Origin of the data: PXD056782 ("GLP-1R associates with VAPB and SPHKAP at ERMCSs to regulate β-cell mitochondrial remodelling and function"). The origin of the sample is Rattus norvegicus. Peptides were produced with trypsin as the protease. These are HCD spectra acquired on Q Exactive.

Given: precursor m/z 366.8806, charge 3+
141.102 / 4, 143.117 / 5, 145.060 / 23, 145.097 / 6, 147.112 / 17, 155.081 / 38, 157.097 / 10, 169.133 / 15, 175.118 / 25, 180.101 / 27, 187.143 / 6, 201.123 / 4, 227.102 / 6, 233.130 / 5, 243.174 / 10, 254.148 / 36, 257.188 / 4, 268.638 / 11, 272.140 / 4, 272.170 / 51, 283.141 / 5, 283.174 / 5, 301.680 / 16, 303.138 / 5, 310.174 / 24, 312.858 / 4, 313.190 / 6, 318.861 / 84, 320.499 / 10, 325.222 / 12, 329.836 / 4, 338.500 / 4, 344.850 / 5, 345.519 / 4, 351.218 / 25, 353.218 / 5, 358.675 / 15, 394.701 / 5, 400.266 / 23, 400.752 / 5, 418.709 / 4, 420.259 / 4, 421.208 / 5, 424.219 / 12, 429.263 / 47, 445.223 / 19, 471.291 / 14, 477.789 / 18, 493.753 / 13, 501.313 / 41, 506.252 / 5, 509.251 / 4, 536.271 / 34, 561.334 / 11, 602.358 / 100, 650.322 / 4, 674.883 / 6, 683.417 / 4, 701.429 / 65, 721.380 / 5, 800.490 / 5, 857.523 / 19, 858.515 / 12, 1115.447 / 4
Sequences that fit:
1. SGPGVVTTKPR (confidence 99%)
Modified residues: none; Precursor error: +0.6 ppm; Matched intensity: 63%; Bonds covered: 9 of 10; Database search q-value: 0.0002
What each peak is:
ion	m/z
y(5)	602.36
y(9)^3	318.86
y(6)	701.43
y(2)	272.17
y(8)^2	429.26
y(4)	501.31
internal-GP	155.08
internal-PGV	254.15
y(6)^2	351.22
y(1)	175.12
b(2)	145.06
y(3)	400.27
y(8)	857.52
y(9)^2	477.79
y(5)^2	301.68
internal-GV	157.10
internal-PGVV	353.22
y(7)	800.49
y(7)^2	400.75
y(8)-H2O^2	420.26
internal-VT	201.12
y(6)-H2O	683.42